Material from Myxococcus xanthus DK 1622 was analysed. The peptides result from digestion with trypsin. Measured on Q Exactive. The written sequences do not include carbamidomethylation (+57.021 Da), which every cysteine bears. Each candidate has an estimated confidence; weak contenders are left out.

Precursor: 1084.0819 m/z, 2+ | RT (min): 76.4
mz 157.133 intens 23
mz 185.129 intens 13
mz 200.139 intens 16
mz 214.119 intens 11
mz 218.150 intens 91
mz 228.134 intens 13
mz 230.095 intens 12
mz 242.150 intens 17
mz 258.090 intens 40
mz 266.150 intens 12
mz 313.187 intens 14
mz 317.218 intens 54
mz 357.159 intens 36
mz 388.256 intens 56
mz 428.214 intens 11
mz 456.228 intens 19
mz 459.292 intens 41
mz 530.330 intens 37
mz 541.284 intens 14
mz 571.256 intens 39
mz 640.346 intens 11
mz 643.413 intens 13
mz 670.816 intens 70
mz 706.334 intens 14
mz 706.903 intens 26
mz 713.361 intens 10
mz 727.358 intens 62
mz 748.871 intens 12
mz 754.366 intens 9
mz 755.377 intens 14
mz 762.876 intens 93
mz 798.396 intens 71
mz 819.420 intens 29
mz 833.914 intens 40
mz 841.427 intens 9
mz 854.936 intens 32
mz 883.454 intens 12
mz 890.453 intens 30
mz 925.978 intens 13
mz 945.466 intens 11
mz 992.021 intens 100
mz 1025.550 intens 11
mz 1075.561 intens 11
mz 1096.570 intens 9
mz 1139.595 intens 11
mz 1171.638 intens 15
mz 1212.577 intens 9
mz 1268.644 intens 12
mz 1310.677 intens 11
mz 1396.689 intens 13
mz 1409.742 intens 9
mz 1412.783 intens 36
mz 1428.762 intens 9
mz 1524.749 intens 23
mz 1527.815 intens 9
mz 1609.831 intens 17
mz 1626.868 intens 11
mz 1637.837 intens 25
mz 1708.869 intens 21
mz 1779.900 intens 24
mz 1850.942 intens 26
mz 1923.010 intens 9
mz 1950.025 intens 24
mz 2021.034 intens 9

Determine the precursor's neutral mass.
2166.149 Da, obtained as 2 × (m/z − 1.00728).

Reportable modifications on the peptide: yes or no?
Nope.

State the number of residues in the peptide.
The peptide is 20 residues long.

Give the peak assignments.
157.133 a2, 185.129 b2, 200.139 y2-H2O, 214.119 int(AAA), 218.150 y2, 230.095 int(PC-CO), 242.150 int(QI), 258.090 int(PC), 313.187 int(QIA), 317.218 y3, 357.159 int(PCV), 388.256 y4, 456.228 int(PCVV), 459.292 y5, 530.330 y6, 541.284 b5, 571.256 int(PCVVD), 640.346 b6, 643.413 y7, 706.903 y13++, 754.366 b13-NH3++, 755.377 b7, 762.876 b13++, 819.420 b14++, 854.936 b15++, 890.453 b16++, 925.978 b17++, 992.021 y18++, 1075.561 precursor-NH3++, 1139.595 b10, 1268.644 b11, 1396.689 b12, 1412.783 y13, 1524.749 b13, 1527.815 y14, 1609.831 a14, 1626.868 y15, 1637.837 b14, 1708.869 b15, 1779.900 b16, 1850.942 b17, 1950.025 b18, 2021.034 b19

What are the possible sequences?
{"ALPCVVDIRDEQQIAAAVAK": "99%"}

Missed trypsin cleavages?
The missed-cleavage count is 1, with no cut after R9.

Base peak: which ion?
m/z 992.021 is identified as y18++, representing the last 18 residues (PCVVDIRDEQQIAAAVAK), charge 2+.